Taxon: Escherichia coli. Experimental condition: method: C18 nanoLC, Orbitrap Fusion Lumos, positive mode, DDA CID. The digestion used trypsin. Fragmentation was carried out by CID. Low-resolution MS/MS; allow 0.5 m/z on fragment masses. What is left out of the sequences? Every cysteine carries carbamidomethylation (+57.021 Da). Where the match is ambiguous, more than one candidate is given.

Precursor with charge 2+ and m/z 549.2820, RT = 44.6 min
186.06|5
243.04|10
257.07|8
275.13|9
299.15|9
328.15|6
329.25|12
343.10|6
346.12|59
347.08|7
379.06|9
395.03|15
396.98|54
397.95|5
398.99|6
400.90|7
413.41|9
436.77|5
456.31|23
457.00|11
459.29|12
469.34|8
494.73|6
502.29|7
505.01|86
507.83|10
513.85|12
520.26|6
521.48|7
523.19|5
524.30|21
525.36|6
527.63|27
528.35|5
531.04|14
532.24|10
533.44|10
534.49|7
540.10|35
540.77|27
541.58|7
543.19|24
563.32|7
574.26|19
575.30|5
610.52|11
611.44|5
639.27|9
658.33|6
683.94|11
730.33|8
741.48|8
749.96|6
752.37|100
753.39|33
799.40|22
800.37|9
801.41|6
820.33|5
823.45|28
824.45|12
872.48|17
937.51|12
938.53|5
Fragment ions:
275.13,y3+
346.12,y4+
459.29,y5+
574.26,y6+
799.40,y8+
299.15,b3+
524.30,b5+
639.27,b6+
752.37,b7+
823.45,b8+
937.51,b9+
257.07,y3-H2O+
328.15,y4-H2O+
329.25,y4-NH3+
540.10,p-H2O++
525.36,b5+ iso1
575.30,y6+ iso1
753.39,b7+ iso1
800.37,y8+ iso1
824.45,b8+ iso1
938.53,b9+ iso1
Candidate: LGQPQDIANAA, 99%
PTMs: none
Elemental formula: C46H76N14O17
Mass error: -1.7 ppm
Share of listed intensity explained: 44%
Backbone bonds with an ion: 6 of 10
Taxon: Escherichia coli
Precursor neutral mass: 1096.549 Da